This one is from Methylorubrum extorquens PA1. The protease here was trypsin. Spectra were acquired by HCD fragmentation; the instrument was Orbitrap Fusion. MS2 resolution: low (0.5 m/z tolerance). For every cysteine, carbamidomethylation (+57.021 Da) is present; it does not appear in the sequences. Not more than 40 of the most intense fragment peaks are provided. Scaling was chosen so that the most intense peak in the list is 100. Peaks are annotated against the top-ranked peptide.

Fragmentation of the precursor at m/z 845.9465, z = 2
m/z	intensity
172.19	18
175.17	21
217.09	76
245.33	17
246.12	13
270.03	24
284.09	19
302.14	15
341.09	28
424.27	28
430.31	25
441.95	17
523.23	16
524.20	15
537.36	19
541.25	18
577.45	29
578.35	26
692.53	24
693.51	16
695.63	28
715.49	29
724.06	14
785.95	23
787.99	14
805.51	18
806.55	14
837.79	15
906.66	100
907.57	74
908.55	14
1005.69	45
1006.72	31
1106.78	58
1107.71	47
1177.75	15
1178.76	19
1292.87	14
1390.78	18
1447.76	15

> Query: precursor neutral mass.
Take the m/z, subtract 1.00728, multiply what remains by 2, and you get 1689.878 Da.

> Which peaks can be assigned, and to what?
- 175.17: y1 +R
- 430.31: y4 +ALA
- 577.45: y5 +F
- 692.53: y6 +D
- 805.51: y7 +L
- 906.66: y8 +T
- 1005.69: y9 +V
- 1106.78: y10 +T
- 1177.75: y11 +A
- 1292.87: y12 +D
- 695.63: y13(2+) +P
- 724.06: y14(2+) +G
- 245.33: b2 +MI
- 302.14: b3 +G
- 217.09: a2
- 907.57: y8 M+1
- 1006.72: y9 M+1
- 1107.71: y10 M+1

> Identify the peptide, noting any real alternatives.
MIGPDATVTLDFALAR
How sure: firm

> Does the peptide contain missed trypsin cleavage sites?
There are none.

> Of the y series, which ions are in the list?
y1, y4, y5, y6, y7, y8, y9, y10, y11, y12, y13 and y14.